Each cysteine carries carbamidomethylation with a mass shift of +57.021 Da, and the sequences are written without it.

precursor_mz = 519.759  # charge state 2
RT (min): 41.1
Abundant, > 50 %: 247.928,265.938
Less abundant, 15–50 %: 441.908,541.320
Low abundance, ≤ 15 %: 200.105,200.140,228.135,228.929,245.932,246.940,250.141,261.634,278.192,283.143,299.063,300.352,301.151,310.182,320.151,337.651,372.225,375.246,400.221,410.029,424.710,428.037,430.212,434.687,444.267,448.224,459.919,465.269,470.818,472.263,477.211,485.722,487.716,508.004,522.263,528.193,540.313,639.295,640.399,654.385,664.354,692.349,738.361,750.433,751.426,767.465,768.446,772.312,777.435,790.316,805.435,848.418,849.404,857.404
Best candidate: TAQVPS[Phospho]PPR[Label:13C(6)] - almost certain
Mods: phosphorylation on S6 and a heavy SILAC label on R9
Matched intensity: 21%
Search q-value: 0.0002
Protein match: Apoptotic chromatin condensation inducer in the nucleus (ACIN1, Q9UKV3)
Protein positions: 999-1007
Protein's organism: Homo sapiens
Neutral mass: 1037.503 Da
Marked peaks: 278.192 y2; 375.246 y3; 639.295 y5; 320.151 y5++; 738.361 y6; 301.151 b3; 400.221 b4; 444.267 y4-H3PO4; 541.320 y5-H3PO4; 768.446 y7-H3PO4; 848.418 y7-H2O; 849.404 y7-NH3; 424.710 y7-H2O++; 283.143 b3-H2O; 372.225 a4

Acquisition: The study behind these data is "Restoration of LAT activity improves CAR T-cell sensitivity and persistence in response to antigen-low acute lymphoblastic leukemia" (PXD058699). Material from Homo sapiens was analysed. The sample: strain: Jurkat (CD22BBz CAR clone) co-incubated with NALM6; material: cells; time: 15 min co-incubation; extract: phosphopeptides (TiO2 and Fe-NTA enrichment); fraction: high pH fraction 11. Digestion enzyme: trypsin. Setup: Q Exactive HF-X, HCD.